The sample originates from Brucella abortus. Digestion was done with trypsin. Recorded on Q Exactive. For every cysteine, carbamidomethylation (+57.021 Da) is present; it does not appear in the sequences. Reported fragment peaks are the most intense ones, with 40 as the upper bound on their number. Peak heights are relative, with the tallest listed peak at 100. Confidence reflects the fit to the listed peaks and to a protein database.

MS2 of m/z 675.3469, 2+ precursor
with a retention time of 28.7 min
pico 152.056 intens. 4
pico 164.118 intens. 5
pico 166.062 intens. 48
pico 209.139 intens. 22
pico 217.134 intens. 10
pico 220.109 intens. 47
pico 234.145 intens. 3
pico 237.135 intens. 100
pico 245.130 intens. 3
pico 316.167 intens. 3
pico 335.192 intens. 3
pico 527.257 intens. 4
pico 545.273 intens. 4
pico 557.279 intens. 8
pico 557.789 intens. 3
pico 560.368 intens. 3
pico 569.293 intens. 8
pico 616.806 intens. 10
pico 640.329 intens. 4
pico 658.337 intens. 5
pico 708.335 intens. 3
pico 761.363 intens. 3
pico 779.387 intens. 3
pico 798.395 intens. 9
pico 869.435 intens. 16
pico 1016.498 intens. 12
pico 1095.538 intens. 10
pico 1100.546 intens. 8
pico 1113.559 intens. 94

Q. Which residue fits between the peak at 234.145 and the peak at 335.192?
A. Spacing 101.047 -> threonine (T), residue mass 101.048.

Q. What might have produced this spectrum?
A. VHPFAGTAYATSK - secure, 99%

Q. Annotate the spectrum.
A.
mz,ion
209.14,a2
217.13,int. PF-CO
234.15,y2
237.14,b2
245.13,int. PF
316.17,int. PFA
335.19,y3
545.27,int. PFAGTA
557.28,y11²⁺
569.29,y5
616.81,y12-H2O²⁺
640.33,y6
798.40,y8
869.44,y9
1016.50,y10
1095.54,y11-H2O
1113.56,y11

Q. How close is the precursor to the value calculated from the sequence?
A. Error in ppm: +1.3 (calculated m/z 675.3461).

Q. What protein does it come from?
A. Oxidoreductase, short chain dehydrogenase/reductase family (BruAb1_0113, Q57FQ5), residues 172 to 184.

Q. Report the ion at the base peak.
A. The annotation at m/z 237.135 is b2, which stands for the first 2 residues (VH), charge 1+.